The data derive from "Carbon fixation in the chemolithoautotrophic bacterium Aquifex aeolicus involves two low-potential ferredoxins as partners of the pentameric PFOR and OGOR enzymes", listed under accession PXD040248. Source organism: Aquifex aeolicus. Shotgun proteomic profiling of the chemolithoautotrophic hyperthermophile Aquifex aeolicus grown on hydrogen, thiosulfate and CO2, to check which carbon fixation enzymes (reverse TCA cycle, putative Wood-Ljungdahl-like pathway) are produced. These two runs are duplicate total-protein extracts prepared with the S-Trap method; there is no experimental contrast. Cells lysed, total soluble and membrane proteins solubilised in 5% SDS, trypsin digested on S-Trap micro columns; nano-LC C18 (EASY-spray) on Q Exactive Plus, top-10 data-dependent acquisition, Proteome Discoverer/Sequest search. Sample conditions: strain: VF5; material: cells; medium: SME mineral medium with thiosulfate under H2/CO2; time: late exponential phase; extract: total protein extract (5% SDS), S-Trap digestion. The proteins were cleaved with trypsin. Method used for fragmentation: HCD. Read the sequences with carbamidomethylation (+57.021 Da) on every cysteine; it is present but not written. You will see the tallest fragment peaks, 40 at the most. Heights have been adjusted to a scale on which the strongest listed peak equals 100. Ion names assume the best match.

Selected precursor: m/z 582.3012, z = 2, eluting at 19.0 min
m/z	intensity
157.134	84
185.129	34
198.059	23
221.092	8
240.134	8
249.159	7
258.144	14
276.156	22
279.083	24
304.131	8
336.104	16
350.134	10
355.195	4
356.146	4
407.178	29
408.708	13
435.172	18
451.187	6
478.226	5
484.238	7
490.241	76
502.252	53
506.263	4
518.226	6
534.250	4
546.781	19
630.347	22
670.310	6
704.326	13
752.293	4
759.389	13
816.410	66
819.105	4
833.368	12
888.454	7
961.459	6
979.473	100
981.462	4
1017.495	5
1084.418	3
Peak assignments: y2 +EK (276.16), y4 +PE (502.25), y5 +K (630.35), y7 +GE (816.41), y7++ (408.71), y8 +Y (979.47), y8++ (490.24), y9++ +L (546.78), b2 +AL (185.13), b5 +YGE (534.25), b8 +KPE (888.45), b9 +E (1017.50), y2-H2O (258.14), y4-H2O (484.24), y8-H2O (961.46), a2 (157.13), a5 (506.26), internal-YG (221.09), internal-YGE (350.13), internal-PEE (356.15), internal-YGEK (478.23)
Top hit: ALYGEKPEEK
Conf.: high
PTMs: none
Elemental formula: C52H82N12O18
Precursor error: +0.7 ppm
Share of listed intensity explained: 73%
Backbone bonds with an ion: 7 of 9
Protein's organism: Aquifex aeolicus
Observed mass: 1162.588 Da